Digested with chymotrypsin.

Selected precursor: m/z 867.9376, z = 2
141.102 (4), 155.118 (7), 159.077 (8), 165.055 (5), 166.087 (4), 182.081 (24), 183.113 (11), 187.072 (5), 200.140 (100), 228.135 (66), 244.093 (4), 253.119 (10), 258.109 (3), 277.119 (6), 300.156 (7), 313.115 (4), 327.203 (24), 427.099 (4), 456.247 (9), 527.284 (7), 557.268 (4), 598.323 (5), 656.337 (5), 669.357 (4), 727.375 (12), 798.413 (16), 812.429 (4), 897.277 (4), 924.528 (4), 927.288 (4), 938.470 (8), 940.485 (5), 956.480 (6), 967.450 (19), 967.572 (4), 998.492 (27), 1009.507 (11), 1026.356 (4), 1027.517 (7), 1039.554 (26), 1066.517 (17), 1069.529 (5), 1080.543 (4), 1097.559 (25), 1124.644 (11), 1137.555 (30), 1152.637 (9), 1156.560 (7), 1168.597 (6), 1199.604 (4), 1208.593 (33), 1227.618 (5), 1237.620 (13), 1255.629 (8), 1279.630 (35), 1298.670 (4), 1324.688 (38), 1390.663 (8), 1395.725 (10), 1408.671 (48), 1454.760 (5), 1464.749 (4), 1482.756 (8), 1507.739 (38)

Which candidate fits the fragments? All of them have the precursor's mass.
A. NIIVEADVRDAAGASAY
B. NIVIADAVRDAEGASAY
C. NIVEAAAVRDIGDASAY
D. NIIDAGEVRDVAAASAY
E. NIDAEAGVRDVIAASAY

Candidate C. The b and y ion matches total 7 for A, 9 for B, 21 for C, 12 for D and 7 for E.

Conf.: 99%
Fragment annotation: 159.08 (int. AS); 182.08 (y1); 187.07 (int. DA); 200.14 (a2); 228.14 (b2); 244.09 (int. GDA); 253.12 (y2); 300.16 (int. VEA); 327.20 (b3); 456.25 (b4); 527.28 (b5); 598.32 (b6); 669.36 (b7); 924.53 (b9); 967.45 (y9); 1039.55 (b10); 1066.52 (y10); 1124.64 (a11); 1137.56 (y11); 1152.64 (b11); 1208.59 (y12); 1279.63 (y13); 1324.69 (b13); 1390.66 (y14-H2O); 1395.73 (b14); 1408.67 (y14); 1454.76 (a15); 1464.75 (b15-H2O); 1482.76 (b15); 1507.74 (y15)